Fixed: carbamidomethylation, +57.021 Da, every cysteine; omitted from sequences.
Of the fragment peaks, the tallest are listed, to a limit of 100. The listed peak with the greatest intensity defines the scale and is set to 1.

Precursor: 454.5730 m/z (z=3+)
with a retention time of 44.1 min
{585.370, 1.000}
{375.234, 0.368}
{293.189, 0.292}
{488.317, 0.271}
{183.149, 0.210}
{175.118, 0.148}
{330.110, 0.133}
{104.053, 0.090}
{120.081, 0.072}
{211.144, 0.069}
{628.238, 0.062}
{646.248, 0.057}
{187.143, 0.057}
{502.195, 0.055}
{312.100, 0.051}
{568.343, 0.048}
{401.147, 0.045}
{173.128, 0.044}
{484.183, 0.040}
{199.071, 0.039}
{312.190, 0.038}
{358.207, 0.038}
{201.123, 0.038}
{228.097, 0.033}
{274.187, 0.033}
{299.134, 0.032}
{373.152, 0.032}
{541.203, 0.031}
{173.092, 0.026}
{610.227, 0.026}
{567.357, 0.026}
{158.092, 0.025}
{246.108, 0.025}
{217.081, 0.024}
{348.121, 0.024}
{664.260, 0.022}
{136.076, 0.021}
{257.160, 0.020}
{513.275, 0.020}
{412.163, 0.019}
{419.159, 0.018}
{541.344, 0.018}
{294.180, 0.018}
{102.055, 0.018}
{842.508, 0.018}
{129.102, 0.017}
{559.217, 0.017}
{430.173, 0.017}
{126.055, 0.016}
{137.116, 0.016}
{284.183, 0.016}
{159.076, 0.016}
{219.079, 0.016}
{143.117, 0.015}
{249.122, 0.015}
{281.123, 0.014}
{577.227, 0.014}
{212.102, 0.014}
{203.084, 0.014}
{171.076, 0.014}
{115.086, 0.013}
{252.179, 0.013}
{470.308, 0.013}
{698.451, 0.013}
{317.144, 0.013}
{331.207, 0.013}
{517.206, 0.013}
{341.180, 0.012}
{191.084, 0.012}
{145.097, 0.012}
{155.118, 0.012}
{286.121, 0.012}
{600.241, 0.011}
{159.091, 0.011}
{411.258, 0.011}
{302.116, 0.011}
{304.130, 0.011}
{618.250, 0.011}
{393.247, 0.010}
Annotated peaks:
mz,ion
102.055,a1
104.053,imm(M)
145.097,internal-AT-CO
158.092,y1-NH3
159.076,internal-TG
173.092,internal-AT
173.128,internal-SI-CO
175.118,y1
183.149,internal-IP-CO
191.084,internal-SM-CO
199.071,b2-H2O
201.123,internal-SI
203.084,internal-MA
211.144,internal-IP
217.081,b2
219.079,internal-SM
228.097,internal-TGS-H2O
246.108,internal-TGS
257.160,y2-NH3
274.187,y2
284.183,y5-H2O²⁺
286.121,internal-MAT-H2O
293.189,y5²⁺
294.180,internal-PIT-H2O
304.130,internal-MAT
312.190,internal-PIT
317.144,internal-ATGS
330.110,b3-H2O
348.121,b3
358.207,y3-NH3
375.234,y3
393.247,y7²⁺
401.147,b4-H2O
411.258,internal-SIPI
419.159,b4
470.308,y4-H2O
488.317,y4
502.195,b5-H2O
559.217,b6-H2O
567.357,y5-H2O
568.343,y5-NH3
577.227,b6
585.370,y5
646.248,b7-H2O
664.260,b7
698.451,y6
842.508,y8
Peptide call: ESMATGSIPITVR
How sure: 0.99
PTMs: none
Chemical formula: C57H100N16O20S
Backbone bonds with an ion: 11 of 12
Protein: DNA replication licensing factor MCM2 (MCM2, P49736)
Protein's organism: Homo sapiens

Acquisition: Source organism: Homo sapiens. Conditions of this sample: strain: HEK293; material: cells; extract: total proteome; method: SILAC labelling; fraction: 05. Cleaved with trypsin. The data were collected using HCD fragmentation.